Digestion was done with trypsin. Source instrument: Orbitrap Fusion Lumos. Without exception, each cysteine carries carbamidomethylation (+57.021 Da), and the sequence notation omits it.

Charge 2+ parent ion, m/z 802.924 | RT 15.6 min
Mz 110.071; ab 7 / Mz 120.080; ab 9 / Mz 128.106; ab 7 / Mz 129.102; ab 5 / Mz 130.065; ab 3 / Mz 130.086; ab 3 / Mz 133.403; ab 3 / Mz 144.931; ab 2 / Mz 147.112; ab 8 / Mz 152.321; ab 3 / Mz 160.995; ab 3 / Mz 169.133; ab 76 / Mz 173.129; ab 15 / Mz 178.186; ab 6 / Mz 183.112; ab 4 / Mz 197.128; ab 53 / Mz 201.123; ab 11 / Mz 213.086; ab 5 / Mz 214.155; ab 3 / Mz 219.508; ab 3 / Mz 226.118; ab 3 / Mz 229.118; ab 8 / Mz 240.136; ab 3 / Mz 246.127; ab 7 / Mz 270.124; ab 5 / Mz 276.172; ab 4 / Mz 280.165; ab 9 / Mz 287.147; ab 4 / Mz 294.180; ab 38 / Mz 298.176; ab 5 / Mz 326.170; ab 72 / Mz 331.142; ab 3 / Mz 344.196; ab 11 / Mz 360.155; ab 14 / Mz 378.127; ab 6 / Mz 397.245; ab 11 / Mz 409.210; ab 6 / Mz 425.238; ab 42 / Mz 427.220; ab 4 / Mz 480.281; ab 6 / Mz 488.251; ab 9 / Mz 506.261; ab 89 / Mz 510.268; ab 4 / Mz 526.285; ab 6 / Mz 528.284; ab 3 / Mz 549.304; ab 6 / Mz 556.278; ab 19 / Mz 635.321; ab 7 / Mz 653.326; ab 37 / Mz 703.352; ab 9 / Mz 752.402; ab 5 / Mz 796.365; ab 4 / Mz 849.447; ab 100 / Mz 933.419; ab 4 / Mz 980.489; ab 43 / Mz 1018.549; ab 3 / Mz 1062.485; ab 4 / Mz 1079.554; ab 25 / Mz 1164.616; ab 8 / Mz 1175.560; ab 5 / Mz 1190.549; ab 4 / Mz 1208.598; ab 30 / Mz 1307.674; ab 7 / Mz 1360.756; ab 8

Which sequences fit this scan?
VTPVEVMPVFPDFK (very strong)

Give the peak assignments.
mz,ion
120.080,imm. F
129.102,y1-H2O
130.086,y1-NH3
147.112,y1
169.133,int(PV-CO)
173.129,a2
183.112,b2-H2O
197.128,int(PV)
201.123,b2
213.086,int(PD)
229.118,int(VE)
276.172,y2-H2O
280.165,b3-H2O
294.180,y2
298.176,b3
326.170,int(PVE)
344.196,int(PVF)
360.155,int(FPD)
397.245,b4
409.210,y3
425.238,int(PVEV)
427.220,int(TPVE)
488.251,y4-H2O
506.261,y4
526.285,b5
556.278,int(PVEVM)
635.321,y5-H2O
653.326,y5
752.402,y6
849.447,y7
980.489,y8
1079.554,y9
1208.598,y10
1307.674,y11

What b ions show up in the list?
b2, b3, b4 and b5.

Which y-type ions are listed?
y1, y2, y3, y4, y5, y6, y7, y8, y9, y10 and y11.